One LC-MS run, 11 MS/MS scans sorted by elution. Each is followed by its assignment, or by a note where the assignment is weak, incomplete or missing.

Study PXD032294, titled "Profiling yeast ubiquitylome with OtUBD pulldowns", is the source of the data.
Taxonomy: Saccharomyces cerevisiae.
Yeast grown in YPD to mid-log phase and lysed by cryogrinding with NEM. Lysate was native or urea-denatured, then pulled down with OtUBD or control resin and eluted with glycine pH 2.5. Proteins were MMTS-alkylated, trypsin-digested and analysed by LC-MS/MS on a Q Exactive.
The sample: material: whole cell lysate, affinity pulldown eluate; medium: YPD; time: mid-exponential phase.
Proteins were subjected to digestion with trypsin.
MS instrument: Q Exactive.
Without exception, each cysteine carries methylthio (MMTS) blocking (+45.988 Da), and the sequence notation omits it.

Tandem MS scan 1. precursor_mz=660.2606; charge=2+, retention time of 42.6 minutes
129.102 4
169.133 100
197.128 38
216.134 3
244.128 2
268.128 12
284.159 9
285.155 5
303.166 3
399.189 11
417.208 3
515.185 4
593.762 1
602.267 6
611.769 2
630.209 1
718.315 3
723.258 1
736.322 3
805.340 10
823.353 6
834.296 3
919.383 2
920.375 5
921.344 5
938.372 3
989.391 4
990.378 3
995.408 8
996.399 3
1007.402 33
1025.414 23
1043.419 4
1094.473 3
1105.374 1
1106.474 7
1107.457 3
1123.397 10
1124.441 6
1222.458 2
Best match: PVSDSGFDNSS(+79.97)K (0.70) or PVSDSGFDNS(+79.97)SK (0.30)
Too few site-determining ions to place the modification firmly.
Fragment matches for the leading candidate: y1-H2O (129.102); a2 (169.133); b2 (197.128); y2-H3PO4 (216.134); b3 (284.159); y3-H3PO4 (303.166); b4 (399.189); y4-H3PO4 (417.208); y4 (515.185); y5 (630.209); y7-H3PO4 (736.322); b8 (805.340); y8-H3PO4 (823.353); y7 (834.296); b9 (919.383); y8 (921.344); y9-H3PO4 (938.372); b10-NH3 (989.391); y10-H3PO4 (1025.414); y10-H2O (1105.374); y10 (1123.397); y11 (1222.458)

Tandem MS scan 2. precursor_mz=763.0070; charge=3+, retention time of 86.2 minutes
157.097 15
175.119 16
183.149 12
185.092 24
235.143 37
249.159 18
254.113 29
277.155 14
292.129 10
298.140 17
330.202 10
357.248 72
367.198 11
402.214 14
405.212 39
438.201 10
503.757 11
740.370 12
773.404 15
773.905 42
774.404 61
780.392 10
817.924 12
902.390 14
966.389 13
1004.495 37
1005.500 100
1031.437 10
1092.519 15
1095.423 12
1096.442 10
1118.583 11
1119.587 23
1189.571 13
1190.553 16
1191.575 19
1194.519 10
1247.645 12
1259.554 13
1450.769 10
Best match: VYDETINKEVEGDEDDLM(+15.99)R isolated at M+1 (0.60) or anything else (0.40)
Fragment matches: y1 (175.119); a2 (235.143); y8 (966.389); b9 (1092.519); y9 (1095.423)

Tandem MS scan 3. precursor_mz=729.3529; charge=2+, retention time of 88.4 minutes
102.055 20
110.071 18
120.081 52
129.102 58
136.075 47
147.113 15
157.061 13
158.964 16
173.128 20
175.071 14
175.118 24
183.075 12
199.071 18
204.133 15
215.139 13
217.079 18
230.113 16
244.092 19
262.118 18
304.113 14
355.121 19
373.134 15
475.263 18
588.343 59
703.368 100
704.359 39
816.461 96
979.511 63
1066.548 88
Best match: SSSESYIDLNSVR isolated at M+1 (0.99)
Fragment matches: immonium E (102.055); immonium Y (136.075); b2-H2O (157.061); b2 (175.071); y1 (175.118); internal-SE-H2O (199.071); internal-SE (217.079); b3-H2O (244.092); internal-SSE (304.113); b4-H2O (373.134); y4 (475.263); y5 (588.343); y6 (703.368); y7 (816.461); y8 (979.511); y9 (1066.548)

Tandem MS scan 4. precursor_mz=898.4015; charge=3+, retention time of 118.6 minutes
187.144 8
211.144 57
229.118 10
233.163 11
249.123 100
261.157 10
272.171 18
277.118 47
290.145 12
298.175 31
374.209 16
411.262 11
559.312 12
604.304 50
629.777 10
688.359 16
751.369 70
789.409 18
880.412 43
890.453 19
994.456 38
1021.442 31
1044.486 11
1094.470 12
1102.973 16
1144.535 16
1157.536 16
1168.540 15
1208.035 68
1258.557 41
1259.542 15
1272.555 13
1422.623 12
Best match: FEPLYPREEEEDYNEFNSIDR isolated at M+2 (0.99)
Fragment matches: internal-PL (211.144); internal-ID (229.118); a2 (249.123); b2 (277.118); y2 (290.145); internal-PLY (374.209); y5 (604.304); y6 (751.369); y7 (880.412); y8 (994.456); y16++ (1021.442); y17-NH3++ (1094.470); y17++ (1102.973); b9-NH3 (1144.535); y9 (1157.536); y19++ (1208.035); y10 (1272.555)

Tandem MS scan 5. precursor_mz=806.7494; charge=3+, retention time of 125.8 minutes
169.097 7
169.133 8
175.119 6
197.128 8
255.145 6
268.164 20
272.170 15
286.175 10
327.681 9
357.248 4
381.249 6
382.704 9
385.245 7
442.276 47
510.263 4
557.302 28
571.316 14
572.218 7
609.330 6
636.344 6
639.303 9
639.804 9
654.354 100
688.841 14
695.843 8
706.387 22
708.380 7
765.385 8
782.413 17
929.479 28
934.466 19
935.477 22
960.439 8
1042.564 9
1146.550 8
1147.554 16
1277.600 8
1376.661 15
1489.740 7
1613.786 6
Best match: VPAITSHVPTDEELFQPN(+0.98)GIPR (0.99)
Fragment matches: internal-PA (169.097); a2 (169.133); y1 (175.119); b2 (197.128); y2-NH3 (255.145); b3 (268.164); y2 (272.170); internal-AIT (286.175); y6++ (327.681); b4 (381.249); y4 (442.276); y5 (557.302); internal-PTDEE (572.218); y6 (654.354); b13++ (688.841); b7 (706.387); y7-NH3 (765.385); y7 (782.413); y8 (929.479); y9 (1042.564); b13 (1376.661); b14 (1489.740); y14 (1613.786)

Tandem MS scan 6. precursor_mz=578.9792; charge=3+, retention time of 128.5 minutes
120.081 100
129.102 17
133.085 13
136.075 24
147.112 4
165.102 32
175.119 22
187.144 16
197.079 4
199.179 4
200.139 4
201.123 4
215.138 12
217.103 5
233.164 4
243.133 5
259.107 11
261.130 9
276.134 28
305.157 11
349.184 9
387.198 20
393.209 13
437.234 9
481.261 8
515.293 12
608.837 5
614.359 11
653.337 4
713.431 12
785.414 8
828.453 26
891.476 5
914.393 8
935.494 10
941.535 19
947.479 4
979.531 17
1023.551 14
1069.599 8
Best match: FQELFQIDVVKPDR isolated at M+1 (0.99)
Fragment matches: immonium F (120.081); y1 (175.119); internal-EL-CO (215.138); internal-EL (243.133); b2-NH3 (259.107); b2 (276.134); y3 (387.198); y4 (515.293); y10++ (608.837); y5 (614.359); y6 (713.431); y13-NH3++ (785.414); y7 (828.453); y8 (941.535); y9 (1069.599)

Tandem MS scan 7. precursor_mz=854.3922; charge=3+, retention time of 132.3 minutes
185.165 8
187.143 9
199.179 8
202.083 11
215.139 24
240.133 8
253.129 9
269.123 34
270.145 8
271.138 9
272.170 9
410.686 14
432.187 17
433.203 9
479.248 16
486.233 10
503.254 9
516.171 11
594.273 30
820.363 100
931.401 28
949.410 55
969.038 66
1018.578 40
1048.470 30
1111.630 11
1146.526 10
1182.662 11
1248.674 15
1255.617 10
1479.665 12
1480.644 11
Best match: STVSNEFGFIPGNYVEPEN(+0.98)GSTSK (0.90)
Fragment matches: internal-SN (202.083); internal-PGN (269.123); b3-H2O (270.145); y8++ (410.686); internal-PGNY (432.187); y5 (479.248); y6 (594.273); y8 (820.363); y9-H2O (931.401); y9 (949.410); y10 (1048.470); y14 (1479.665)

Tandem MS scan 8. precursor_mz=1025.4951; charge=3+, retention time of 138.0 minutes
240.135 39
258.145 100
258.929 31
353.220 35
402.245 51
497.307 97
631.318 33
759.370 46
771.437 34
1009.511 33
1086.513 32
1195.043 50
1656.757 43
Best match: GLSINSLSETQQSAMNSSLDHLQNDLNR isolated at M+2 (0.85) or anything else (0.15)
Fragment matches: b3-H2O (240.135); b3 (258.145); b4-H2O (353.220); y3 (402.245); y5 (631.318); y6 (759.370); y8 (1009.511); y19++ (1086.513); y14 (1656.757)

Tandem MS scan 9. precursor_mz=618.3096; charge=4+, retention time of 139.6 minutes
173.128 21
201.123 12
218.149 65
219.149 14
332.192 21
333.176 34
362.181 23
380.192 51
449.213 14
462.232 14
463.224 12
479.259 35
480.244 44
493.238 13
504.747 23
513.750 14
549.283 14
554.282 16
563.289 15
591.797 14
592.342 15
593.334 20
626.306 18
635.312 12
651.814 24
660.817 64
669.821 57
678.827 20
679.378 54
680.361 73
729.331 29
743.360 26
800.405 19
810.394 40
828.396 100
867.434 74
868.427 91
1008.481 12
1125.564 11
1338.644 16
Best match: ELHPDHVPTVGSSFVGMSLFNAK isolated at M+1 (0.80) or ELHPDHVPTVGSSFVGMSLFN(+0.98)AK (0.05) or anything else (0.15)
The extra dalton could be deamidation or an isotope peak.
Fragment matches for the leading candidate: y2-NH3 (201.123); y2 (218.149); y3 (332.192); b3-H2O (362.181); b3 (380.192); internal-PDHV (449.213); y4-NH3 (462.232); b8++ (463.224); y4 (479.259); b9-H2O++ (504.747); b9++ (513.750); b10-H2O++ (554.282); b10++ (563.289); b11++ (591.797); y5 (592.342); b12-H2O++ (626.306); b12++ (635.312); b13-H2O++ (669.821); b13++ (678.827); y6 (679.378); b6 (729.331); b14-H2O++ (743.360); a7 (800.405); b7-H2O (810.394); b7 (828.396); y8 (867.434); b9-H2O (1008.481); b10 (1125.564); b13-H2O (1338.644)

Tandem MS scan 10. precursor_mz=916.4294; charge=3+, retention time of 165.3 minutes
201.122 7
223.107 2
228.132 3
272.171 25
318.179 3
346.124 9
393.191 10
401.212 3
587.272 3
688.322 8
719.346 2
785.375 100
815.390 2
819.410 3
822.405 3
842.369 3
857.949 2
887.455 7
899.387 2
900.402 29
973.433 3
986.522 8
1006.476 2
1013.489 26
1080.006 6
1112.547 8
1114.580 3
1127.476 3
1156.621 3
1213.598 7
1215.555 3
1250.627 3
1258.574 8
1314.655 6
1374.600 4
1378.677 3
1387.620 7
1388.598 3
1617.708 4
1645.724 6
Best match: GLFGNTFVDLGDEFTVLDPTGEEPR, carrying a sodium ion in place of a proton (+21.982 Da) at an undetermined site (0.90)
Fragment matches: internal-TV (201.122); y2 (272.171); b3 (318.179); y7++ (393.191); y3 (401.212); y5 (587.272); y6 (688.322); b7-H2O (719.346); y7 (785.375); y15++ (842.369); y8 (900.402); y9 (1013.489); y10 (1112.547); y11 (1213.598); y22++ (1215.555); b12 (1258.574); b15-H2O (1617.708)

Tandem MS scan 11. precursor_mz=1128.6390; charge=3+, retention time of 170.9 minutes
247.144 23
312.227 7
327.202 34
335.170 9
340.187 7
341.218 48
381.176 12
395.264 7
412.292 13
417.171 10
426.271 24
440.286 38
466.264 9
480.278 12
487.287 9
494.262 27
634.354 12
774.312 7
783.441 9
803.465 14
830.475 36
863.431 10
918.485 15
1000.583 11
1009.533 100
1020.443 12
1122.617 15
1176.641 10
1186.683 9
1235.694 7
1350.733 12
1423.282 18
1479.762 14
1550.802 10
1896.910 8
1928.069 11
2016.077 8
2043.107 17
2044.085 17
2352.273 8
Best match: INLVVPGPELPLVN(+0.98)GITSVFHSVGIPVFGPSVK (0.85) or anything else (0.15)
Fragment matches: internal-LVV (312.227); internal-NLV (327.202); internal-PEL (340.187); b3 (341.218); internal-PGPE (381.176); a4 (412.292); internal-NLVV (426.271); b4 (440.286); y5 (487.287); internal-PGPEL (494.262); y6 (634.354); y8 (830.475); y10 (1000.583); y23++ (1176.641); y12 (1186.683); y28++ (1423.282); y19 (1928.069); y20 (2043.107); y23 (2352.273)